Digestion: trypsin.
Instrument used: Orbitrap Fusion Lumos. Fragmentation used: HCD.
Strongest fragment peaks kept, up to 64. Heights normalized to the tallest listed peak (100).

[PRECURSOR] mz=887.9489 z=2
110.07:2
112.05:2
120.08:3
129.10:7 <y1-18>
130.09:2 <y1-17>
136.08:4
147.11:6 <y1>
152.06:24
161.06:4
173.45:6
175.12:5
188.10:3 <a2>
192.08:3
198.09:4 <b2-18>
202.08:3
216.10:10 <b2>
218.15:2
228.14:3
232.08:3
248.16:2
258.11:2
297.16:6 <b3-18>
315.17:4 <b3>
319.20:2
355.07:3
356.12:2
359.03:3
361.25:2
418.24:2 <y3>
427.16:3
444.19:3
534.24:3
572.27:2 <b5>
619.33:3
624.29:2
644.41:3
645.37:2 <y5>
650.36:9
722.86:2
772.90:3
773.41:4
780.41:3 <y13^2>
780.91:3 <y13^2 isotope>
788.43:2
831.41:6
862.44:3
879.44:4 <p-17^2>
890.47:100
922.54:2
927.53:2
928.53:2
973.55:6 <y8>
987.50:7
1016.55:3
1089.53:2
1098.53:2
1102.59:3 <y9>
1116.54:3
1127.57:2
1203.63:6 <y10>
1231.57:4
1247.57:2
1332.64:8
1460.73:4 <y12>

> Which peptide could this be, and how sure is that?
NTVQETESLQNLRDK (confidence 99%)

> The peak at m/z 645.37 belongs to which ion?
The ion y5 accounts for m/z 645.37: the last 5 residues (NLRDK), charge 1+.

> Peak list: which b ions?
b2, b3 and b5.

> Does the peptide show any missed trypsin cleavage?
missed=1; after R13.